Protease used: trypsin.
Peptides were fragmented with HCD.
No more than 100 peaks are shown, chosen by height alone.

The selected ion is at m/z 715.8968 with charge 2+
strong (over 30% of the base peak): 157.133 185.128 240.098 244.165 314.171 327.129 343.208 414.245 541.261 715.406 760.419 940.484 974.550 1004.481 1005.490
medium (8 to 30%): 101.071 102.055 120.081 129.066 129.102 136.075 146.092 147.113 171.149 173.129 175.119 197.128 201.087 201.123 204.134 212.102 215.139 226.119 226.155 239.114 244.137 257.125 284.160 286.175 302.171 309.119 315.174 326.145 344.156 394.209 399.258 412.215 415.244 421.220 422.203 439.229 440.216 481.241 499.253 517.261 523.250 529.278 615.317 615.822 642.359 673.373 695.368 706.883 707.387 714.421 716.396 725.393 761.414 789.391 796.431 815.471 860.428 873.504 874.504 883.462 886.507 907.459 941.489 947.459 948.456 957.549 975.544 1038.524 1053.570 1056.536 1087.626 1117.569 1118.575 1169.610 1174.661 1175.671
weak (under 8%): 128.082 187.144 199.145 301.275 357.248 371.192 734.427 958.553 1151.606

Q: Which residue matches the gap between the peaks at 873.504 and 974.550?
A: The spacing comes out at 101.046. That corresponds to threonine (T), residue mass 101.048.

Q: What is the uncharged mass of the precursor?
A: 1429.779 Da, calculated as (m/z − 1.00728) × 2.

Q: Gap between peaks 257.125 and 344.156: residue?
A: The match is serine (S): gap 87.031, residue mass 87.032.

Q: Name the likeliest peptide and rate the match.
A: QQSITISGASTLPK 99%

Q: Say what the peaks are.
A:
mz,ion
147.113,y1
244.165,y2
357.248,y3
760.419,y8
873.504,y9
974.550,y10
1087.626,y11
1174.661,y12
257.125,b2
344.156,b3
129.102,y1-18
226.155,y2-18
239.114,b2-18
240.098,b2-17
326.145,b3-18
327.129,b3-17
439.229,b4-18
440.216,b4-17
541.261,b5-17
1056.536,b11-18
1169.610,b12-18
101.071,a1
706.883,p-18^2
284.160,int(SIT-18)
302.171,int(SIT)
707.387,p-18^2 M+1
874.504,y9 M+1
1175.671,y12 M+1

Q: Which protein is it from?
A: Chaperone protein DnaK (dnaK, G9FI63, Phaeocystis antarctica), residues 490 to 503; the same sequence is also encoded elsewhere (other genes: 1).

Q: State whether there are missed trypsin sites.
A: Count: 0.

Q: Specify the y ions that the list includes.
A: y1, y2, y3, y8, y9, y10, y11 and y12.

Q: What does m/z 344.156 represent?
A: The signal at m/z 344.156 is annotated b3: the first 3 residues (QQS), charge 1+.